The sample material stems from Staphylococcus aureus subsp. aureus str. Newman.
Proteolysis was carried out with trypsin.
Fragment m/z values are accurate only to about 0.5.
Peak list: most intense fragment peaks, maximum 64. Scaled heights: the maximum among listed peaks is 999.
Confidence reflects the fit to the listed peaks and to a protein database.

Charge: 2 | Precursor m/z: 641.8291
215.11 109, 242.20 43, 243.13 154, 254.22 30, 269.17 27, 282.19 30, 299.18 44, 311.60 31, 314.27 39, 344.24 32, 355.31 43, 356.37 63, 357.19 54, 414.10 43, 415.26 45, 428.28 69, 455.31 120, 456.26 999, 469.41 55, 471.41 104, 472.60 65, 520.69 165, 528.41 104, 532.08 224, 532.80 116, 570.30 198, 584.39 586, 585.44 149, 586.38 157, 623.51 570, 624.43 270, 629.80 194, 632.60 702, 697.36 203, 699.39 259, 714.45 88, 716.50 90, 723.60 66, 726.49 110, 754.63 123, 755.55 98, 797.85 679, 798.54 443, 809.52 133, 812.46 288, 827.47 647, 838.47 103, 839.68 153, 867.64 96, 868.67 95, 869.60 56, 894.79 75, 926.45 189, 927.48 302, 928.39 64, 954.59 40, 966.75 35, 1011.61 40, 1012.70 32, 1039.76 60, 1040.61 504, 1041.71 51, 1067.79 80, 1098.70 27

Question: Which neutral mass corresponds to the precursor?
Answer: 1281.644 Da, i.e. (m/z − 1.00728) × 2.

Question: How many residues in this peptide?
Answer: A total of 11 residues.

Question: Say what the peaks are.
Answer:
y4+: 456.26
y5+ +Q: 584.39
y6+ +I: 697.36
y7+ +D: 812.46
y8+ +D: 927.48
y9+ +L: 1040.61
b2+ +IE: 243.13
b3+ +L: 356.37
b4+ +D: 471.41
b5+ +D: 586.38
b6+ +I: 699.39
b7+ +Q: 827.47
b9+ +PS: 1011.61
b10+ +S: 1098.70
y2-H2O+: 254.22
y8-H2O++: 455.31
b7-H2O+: 809.52
a2+: 215.11
precursor-H2O++: 632.60
y8+ M+1: 928.39
b9+ M+1: 1012.70
y9+ M+1: 1041.71

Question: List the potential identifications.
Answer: IELDDIQPSSR[Label:13C(6)15N(4)]
Confidence: 0.99
Other contenders: none in contention

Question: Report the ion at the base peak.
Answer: m/z 456.26 is identified as y4+, representing the last 4 residues (PSSR), charge 1+.

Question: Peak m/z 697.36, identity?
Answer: Peak at m/z 697.36, assigned y6+: the last 6 residues (IQPSSR), charge 1+.

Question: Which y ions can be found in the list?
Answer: y4, y5, y6, y7, y8 and y9.

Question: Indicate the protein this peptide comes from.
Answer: ABC transporter ATP-binding protein (NWMN_1303, A0A0H3KCP0), residues 292 to 302.